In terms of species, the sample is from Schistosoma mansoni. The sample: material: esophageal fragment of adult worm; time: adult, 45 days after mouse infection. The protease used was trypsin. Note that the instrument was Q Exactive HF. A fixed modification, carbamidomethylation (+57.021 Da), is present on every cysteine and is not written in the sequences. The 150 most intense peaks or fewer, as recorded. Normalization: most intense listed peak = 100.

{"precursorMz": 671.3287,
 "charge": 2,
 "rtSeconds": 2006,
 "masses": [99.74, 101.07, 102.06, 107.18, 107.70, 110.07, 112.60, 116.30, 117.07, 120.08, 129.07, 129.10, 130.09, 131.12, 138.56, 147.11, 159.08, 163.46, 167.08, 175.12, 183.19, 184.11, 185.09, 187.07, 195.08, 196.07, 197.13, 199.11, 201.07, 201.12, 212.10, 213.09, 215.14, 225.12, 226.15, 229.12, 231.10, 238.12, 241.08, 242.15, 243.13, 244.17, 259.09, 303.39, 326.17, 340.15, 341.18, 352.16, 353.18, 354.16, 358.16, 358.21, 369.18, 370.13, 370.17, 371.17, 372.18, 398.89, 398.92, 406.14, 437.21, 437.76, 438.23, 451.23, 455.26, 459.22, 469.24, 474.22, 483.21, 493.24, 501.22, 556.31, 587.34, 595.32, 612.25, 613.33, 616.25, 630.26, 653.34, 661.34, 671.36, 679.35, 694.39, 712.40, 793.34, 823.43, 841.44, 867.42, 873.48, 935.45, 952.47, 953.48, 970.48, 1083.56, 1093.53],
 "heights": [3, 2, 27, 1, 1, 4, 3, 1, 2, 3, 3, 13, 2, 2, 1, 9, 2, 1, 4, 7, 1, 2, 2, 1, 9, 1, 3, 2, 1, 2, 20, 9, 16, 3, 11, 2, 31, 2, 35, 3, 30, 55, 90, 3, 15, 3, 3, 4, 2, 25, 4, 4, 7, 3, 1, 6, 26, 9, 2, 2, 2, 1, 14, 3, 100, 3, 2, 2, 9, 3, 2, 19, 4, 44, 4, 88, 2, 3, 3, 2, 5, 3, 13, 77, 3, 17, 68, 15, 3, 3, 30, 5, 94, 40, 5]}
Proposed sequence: EEIEEVGTPNPK - high, 99%
Formula: C57H92N14O23 | Monoisotopic mass: 1340.6460 Da | Mass error: -2.3 ppm | Explained intensity: 84% | Bond coverage: 10 of 11 | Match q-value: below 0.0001 | Neutral mass: 1340.643 Da
Peak identities:
- 147.11: y1
- 244.17: y2
- 358.21: y3
- 455.26: y4
- 556.31: y5
- 613.33: y6
- 712.40: y7
- 841.44: y8
- 970.48: y9
- 1083.56: y10
- 259.09: b2
- 372.18: b3
- 501.22: b4
- 630.26: b5
- 129.10: y1-H2O
- 130.09: y1-NH3
- 226.15: y2-H2O
- 341.18: y3-NH3
- 438.23: y4-NH3
- 595.32: y6-H2O
- 694.39: y7-H2O
- 823.43: y8-H2O
- 952.47: y9-H2O
- 241.08: b2-H2O
- 354.16: b3-H2O
- 483.21: b4-H2O
- 612.25: b5-H2O
- 102.06: a1
- 231.10: a2
- 159.08: int GT
- 184.11: int PN-CO
- 199.11: int TP
- 201.12: int EV-CO
- 212.10: int PN
- 215.14: int EI-CO
- 225.12: int EI-H2O
- 229.12: int EV
- 243.13: int EI
- 340.15: int EEV-H2O
- 358.16: int EEV
- 370.17: int GTPN